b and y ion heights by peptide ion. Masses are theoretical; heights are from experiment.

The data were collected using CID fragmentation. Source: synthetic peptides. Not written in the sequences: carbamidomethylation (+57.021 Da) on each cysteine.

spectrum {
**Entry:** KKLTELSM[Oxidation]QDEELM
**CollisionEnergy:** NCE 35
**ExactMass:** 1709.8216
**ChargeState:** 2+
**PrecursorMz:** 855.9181
m/z (Th)   Abund      assignment
--------------------------------
781.39     999        b(13)^2
724.85     677        b(12)^2
713.46     580        b(6)
791.87     483        y(13)^2
764.31     387        y(6)
800.49     258        b(7)
600.37     193        b(5)
998.38     193        y(8)
1190.61    193        b(10)
595.81     129        b(10)^2
660.33     129        b(11)^2
1111.46    129        y(9)
911.35     97         y(7)
947.52     97         b(8)
1075.58    97         b(9)
1319.65    97         b(11)
370.28     64         b(3)
1341.55    64         y(11)
1454.64    64         y(12)
392.18     32         y(3)
1448.69    32         b(12)
}

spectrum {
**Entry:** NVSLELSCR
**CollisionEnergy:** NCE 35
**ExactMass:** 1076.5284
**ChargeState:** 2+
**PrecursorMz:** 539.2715
m/z (Th)   Abund      assignment
--------------------------------
864.42     999        y(7)
664.31     260        y(5)
214.12     210        b(2)
422.18     200        y(3)
777.39     140        y(6)
656.36     100        b(6)
335.15     80         y(2)
743.39     60         b(7)
535.27     50         y(4)
301.15     40         b(3)
482.25     30         y(8)^2
414.23     20         b(4)
432.72     20         y(7)^2
903.42     20         b(8)
}

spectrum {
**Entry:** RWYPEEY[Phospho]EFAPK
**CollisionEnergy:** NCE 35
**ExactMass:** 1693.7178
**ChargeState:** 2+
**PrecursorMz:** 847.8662
m/z (Th)   Abund      assignment
--------------------------------
1451.57    999        b(10)
1189.48    430        y(9)
506.25     330        b(3)
1233.46    230        b(8)
1352.54    160        y(10)
1380.53    160        b(9)
732.35     120        b(5)
834.34     100        y(6)
343.19     90         b(2)
462.27     90         y(4)
861.39     90         b(6)
244.17     80         y(2)
315.20     80         y(3)
774.81     50         b(11)^2
963.39     50         y(7)
617.23     40         b(8)^2
1104.42    40         b(7)
552.71     30         b(7)^2
591.31     30         y(5)
603.30     30         b(4)
676.78     30         y(10)^2
690.77     30         b(9)^2
726.29     30         b(10)^2
1538.62    30         y(11)
769.82     20         y(11)^2
417.68     10         y(6)^2
1092.43    10         y(8)
1548.62    10         b(11)
}

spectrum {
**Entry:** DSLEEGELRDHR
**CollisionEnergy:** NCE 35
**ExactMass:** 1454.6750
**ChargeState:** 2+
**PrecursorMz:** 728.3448
m/z (Th)   Abund      assignment
--------------------------------
1144.51    999        b(10)
312.18     569        y(2)
670.83     320        y(11)^2
1029.48    110        b(9)
696.39     100        y(5)
1281.57    60         b(11)
506.25     40         y(8)^2
441.73     30         y(7)^2
631.26     20         b(6)
760.30     20         b(7)
825.43     20         y(6)
}

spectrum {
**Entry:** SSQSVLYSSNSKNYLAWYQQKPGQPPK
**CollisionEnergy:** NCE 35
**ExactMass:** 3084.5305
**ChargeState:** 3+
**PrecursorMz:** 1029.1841
m/z (Th)   Abund      assignment
--------------------------------
1242.62    999        y(21)^2
1299.16    999        y(22)^2
1161.09    799        y(20)^2
1117.57    310        y(19)^2
623.35     300        y(6)
1170.63    240        y(10)
1373.17    240        b(24)^2
341.22     180        y(3)
1017.03    170        y(17)^2
1348.70    150        y(23)^2
1392.21    150        y(24)^2
751.45     140        y(7)
1356.71    140        y(11)
1007.56    130        y(9)
1074.06    120        y(18)^2
1427.74    120        y(12)
678.86     110        y(11)^2
879.50     90         y(8)
1729.84    80         b(16)
714.38     70         y(12)^2
585.82     60         y(10)^2
765.38     50         b(7)
909.47     50         y(15)^2
958.46     50         b(17)^2
1658.80    50         b(15)
602.31     40         b(6)
770.92     40         y(13)^2
852.41     40         b(8)
865.42     40         b(16)^2
973.52     40         y(16)^2
1915.92    40         b(17)
390.16     30         b(4)
489.23     30         b(5)
773.36     30         b(14)^2
1382.65    30         b(13)
1540.83    30         y(13)
504.29     20         y(9)^2
526.30     20         y(5)
634.81     20         b(12)^2
939.44     20         b(9)
1140.52    20         b(11)
1168.05    20         b(20)^2
1232.10    20         b(21)^2
1309.14    20         b(23)^2
1421.69    20         b(25)^2
1545.72    20         b(14)
1039.99    10         b(18)^2
1104.02    10         b(19)^2
1456.24    10         y(25)^2
1817.93    10         y(15)
}

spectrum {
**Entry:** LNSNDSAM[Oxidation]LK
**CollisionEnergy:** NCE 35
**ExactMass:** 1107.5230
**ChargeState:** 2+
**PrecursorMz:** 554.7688
m/z (Th)   Abund      assignment
--------------------------------
881.40     999        y(8)
228.13     406        b(2)
565.30     322        y(5)
498.23     220        y(9)^2
680.33     220        y(6)
794.37     220        y(7)
544.24     186        b(5)
478.27     152        y(4)
260.20     135        y(2)
407.23     119        y(3)
995.45     102        y(9)
315.17     85         b(3)
429.21     51         b(4)
441.21     51         y(8)^2
962.42     34         b(9)
849.34     17         b(8)
}